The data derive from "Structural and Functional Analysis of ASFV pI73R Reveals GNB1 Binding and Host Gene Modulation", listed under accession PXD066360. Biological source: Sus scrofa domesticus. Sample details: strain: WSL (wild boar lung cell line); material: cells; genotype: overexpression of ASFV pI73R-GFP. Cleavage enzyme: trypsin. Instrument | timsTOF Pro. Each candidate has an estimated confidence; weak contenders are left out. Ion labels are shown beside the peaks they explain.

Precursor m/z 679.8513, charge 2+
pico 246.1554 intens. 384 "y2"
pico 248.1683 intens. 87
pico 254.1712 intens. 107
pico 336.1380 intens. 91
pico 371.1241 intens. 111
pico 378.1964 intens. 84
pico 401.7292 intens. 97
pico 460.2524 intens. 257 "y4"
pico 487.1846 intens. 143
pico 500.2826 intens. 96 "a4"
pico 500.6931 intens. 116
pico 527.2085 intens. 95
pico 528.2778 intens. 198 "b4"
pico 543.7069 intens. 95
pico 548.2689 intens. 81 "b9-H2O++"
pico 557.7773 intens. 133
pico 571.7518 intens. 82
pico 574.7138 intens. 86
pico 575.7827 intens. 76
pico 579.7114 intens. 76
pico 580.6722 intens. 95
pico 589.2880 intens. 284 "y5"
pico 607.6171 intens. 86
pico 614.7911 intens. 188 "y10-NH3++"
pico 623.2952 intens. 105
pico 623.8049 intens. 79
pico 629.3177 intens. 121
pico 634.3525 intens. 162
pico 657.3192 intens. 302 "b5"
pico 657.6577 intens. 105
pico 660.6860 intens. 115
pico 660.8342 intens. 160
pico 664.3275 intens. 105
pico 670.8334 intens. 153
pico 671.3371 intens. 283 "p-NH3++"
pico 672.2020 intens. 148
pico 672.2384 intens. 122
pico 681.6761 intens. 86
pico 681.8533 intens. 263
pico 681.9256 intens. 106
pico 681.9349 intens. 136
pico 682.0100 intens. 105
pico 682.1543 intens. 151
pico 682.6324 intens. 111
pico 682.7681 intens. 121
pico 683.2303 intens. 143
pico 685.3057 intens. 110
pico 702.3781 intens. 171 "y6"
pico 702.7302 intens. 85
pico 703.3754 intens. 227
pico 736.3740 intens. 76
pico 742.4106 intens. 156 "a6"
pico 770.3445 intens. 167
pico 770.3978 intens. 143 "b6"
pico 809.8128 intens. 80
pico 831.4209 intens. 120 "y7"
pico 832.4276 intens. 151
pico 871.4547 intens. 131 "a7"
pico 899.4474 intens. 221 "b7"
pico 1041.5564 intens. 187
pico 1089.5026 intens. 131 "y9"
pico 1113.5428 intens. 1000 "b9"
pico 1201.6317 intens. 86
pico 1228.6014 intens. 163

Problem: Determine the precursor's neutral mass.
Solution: Subtract 1.00728 from the m/z and multiply the result by 2: 1357.688 Da.

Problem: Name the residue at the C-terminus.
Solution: Arginine (R)

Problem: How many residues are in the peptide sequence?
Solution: 11 residues long.

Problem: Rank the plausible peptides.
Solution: IREEEIEVDAR
Estimated confidence: 99%
Other possibilities: n/a